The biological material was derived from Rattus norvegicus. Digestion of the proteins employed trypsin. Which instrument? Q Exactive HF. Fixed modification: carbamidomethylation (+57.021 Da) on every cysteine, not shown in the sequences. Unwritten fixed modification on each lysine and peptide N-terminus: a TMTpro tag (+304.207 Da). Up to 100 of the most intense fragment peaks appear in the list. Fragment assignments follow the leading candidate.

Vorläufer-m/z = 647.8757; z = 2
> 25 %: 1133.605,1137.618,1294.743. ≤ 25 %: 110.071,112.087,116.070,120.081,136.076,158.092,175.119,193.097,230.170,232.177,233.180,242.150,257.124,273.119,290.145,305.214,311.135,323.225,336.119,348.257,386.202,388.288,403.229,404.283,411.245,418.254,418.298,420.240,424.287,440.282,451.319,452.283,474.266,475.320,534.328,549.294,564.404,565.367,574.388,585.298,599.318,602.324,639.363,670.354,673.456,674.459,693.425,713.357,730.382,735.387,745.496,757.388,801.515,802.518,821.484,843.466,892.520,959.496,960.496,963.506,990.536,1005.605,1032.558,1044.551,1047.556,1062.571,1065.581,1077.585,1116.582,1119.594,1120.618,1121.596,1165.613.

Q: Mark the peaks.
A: 175.119 y1+, 290.145 y2+, 403.229 y3+, 474.266 y4+, 602.324 y5+, 730.382 y6+, 843.466 y7+, 452.283 b1+, 565.367 b2+, 693.425 b3+, 821.484 b4+, 892.520 b5+, 1005.605 b6+, 158.092 y1-NH3+, 273.119 y2-NH3+, 386.202 y3-NH3+, 585.298 y5-NH3+, 713.357 y6-NH3+, 424.287 a1+, 639.363 prec-NH3++, 1294.743 prec+, 112.087 imm R-NH3, 120.081 imm F, 305.214 cleaved tag

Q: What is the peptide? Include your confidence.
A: {"FLQQALDR": "99%"}

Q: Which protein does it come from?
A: Zinc finger protein 148 (Znf148, Q62806), residues 608 to 615 (other genes whose proteins hold it: 1).

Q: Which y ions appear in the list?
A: y1, y2, y3, y4, y5, y6 and y7.